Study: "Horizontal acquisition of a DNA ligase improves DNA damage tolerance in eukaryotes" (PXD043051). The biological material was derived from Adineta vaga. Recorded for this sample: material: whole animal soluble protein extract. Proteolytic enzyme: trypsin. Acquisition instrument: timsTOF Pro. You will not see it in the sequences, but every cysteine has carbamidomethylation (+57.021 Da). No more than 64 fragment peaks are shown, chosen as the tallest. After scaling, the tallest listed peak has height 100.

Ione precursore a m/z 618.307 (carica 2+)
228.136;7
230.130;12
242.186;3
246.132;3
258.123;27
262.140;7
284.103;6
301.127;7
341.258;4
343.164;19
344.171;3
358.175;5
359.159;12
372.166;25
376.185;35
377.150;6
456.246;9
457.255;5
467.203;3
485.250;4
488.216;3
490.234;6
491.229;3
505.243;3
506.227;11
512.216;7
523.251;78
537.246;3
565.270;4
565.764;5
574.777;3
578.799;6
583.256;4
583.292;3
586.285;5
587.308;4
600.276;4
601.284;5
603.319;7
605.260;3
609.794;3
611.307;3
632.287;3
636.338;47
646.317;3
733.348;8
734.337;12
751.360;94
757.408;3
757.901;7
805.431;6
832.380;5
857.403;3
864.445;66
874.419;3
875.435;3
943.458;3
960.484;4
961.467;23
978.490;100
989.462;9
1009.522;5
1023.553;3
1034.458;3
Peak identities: 262.14 = y2 | 376.19 = y3 | 523.25 = y4 | 636.34 = y5 | 751.36 = y6 | 864.45 = y7 | 978.49 = y8 | 258.12 = b2 | 372.17 = b3 | 485.25 = b4 | 600.28 = b5 | 358.18 = y3-H2O | 359.16 = y3-NH3 | 505.24 = y4-H2O | 506.23 = y4-NH3 | 733.35 = y6-H2O | 734.34 = y6-NH3 | 960.48 = y8-H2O | 961.47 = y8-NH3 | 583.26 = b5-NH3 | 230.13 = a2 | 344.17 = a3 | 457.26 = a4 | 609.79 = precursor-NH3++ | 228.14 = internal NL | 301.13 = internal WN | 343.16 = internal NLD | 456.25 = internal NLDI
Possible sequences: {"AWNLDIFNDK": 0.99}
Modifications: none
Chemical formula: C57H82N14O17
Calculated mass: 1234.5982 Da
Matched intensity: 80%
Measured neutral mass: 1234.599 Da
Residues the ladder does not order: A1-W2, D9-K10